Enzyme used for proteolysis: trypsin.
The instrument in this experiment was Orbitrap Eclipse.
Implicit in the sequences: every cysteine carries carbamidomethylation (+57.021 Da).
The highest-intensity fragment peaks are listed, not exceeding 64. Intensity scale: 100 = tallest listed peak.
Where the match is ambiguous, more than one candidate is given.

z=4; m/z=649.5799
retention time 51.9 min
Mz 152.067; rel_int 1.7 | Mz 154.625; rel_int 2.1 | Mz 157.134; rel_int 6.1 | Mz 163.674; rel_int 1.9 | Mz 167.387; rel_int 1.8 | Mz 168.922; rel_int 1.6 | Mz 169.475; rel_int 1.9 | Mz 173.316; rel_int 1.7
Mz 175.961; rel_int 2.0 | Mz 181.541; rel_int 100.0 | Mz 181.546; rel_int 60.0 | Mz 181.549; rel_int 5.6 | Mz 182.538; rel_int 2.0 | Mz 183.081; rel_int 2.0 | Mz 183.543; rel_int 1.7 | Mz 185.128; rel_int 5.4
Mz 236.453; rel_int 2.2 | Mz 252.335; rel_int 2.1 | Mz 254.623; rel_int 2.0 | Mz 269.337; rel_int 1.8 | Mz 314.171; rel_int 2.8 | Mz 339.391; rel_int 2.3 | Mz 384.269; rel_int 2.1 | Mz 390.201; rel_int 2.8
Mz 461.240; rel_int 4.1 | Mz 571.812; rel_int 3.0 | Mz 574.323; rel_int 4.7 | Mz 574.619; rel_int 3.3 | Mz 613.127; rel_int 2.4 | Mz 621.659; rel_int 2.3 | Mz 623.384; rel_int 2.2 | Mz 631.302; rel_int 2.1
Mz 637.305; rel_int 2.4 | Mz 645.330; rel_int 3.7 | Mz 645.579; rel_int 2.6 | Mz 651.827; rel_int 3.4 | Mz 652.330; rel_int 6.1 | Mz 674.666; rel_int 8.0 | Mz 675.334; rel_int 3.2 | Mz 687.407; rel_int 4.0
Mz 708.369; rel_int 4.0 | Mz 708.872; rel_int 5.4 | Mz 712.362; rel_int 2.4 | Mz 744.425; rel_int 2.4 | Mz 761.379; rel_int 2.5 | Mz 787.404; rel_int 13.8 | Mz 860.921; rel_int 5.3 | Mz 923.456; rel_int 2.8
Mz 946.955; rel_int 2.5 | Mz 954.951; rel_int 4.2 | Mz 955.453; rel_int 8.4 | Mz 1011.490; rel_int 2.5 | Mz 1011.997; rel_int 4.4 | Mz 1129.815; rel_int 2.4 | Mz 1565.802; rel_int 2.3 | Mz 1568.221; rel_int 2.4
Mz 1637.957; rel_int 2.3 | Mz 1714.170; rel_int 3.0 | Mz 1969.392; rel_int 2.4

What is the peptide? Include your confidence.
1. LAEFIIGMM[+15.9949]GTLCAPARDEEVKK (95%)

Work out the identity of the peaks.
- y14^2, 787.404
- y17^2 iso1, 955.453
- y18^3, 674.666
- a2, 157.134
- y12^2 iso1, 708.872
- b2, 185.128
- y15^2, 860.921
- b5, 574.323
- y18^2 iso1, 1011.997
- y17^2, 954.951
- b4, 461.240
- y12^2, 708.369
- b6, 687.407
- y11^2, 651.827
- y10^2, 571.812
- EFI internal, 390.201
- b3, 314.171
- y18^2, 1011.490
- y20^3, 761.379
- b7, 744.425
- y19^3, 712.362

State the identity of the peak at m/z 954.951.
The signal at m/z 954.951 is annotated y17^2: the last 17 residues (GMMGTLCAPARDEEVKK), charge 2+.

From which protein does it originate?
T-complex protein 11-like protein 1 (TCP11L1, Q9NUJ3), residues 179 to 201.

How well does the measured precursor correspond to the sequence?
By calculation the m/z is 649.5799, which means an error of -0.1 ppm.